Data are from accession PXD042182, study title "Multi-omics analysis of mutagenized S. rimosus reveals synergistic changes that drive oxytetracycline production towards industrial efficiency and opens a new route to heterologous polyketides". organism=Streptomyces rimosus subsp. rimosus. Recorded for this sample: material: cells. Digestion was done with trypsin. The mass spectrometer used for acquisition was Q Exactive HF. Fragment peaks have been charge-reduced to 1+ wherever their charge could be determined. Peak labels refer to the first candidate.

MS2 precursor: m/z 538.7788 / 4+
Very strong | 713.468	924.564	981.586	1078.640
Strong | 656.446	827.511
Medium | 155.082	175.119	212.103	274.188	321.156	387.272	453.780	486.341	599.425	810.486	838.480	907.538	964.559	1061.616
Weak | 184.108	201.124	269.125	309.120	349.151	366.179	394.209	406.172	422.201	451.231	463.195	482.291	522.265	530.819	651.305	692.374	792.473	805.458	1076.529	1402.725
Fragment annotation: 1402.73 y12, 451.23 b4, 522.27 b5 +A, 651.31 b6 +E
Hits:
* HELAAEVGQRPNWAVEAFK (low, 60%)
* other (low, 40%)
Neutral mass: 2151.086 Da